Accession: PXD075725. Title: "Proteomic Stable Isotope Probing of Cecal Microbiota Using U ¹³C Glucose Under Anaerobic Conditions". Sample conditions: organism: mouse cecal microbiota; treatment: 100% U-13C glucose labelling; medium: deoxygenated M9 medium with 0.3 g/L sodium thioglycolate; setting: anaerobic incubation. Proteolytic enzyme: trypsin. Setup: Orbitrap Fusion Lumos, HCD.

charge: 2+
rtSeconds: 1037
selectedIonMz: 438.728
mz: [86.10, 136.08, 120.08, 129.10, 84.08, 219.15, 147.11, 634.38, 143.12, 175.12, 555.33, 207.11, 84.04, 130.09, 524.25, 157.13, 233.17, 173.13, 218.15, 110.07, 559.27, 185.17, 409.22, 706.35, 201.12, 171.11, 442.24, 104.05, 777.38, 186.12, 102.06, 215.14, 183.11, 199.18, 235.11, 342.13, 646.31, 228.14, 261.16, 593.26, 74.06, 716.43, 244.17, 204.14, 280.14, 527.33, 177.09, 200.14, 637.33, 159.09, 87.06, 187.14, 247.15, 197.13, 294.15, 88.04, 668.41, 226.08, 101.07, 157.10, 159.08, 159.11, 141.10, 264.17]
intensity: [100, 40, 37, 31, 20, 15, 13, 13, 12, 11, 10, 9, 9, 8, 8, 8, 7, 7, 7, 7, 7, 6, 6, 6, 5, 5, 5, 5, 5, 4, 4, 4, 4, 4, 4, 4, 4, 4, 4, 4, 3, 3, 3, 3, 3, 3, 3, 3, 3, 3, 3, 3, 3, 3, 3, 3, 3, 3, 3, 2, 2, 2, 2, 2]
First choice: VAIDEAMK
Posterior probability: 0.85
Runners-up: VAIDEMAK (0.10)
The order of two neighbouring residues is in doubt.
PTMs: none
Molecular formula: C37H65N9O13S
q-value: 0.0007
Residues the ladder does not order: D4-M7
Marked peaks (top candidate): {"86.10": "immonium L/I", "129.10": "y1-H2O", "84.08": "immonium K-NH3", "147.11": "y1", "143.12": "a2", "84.04": "immonium E-H2O", "130.09": "y1-NH3", "706.35": "y6", "171.11": "b2", "104.05": "immonium M", "777.38": "y7", "102.06": "immonium E", "593.26": "y5", "88.04": "immonium D"}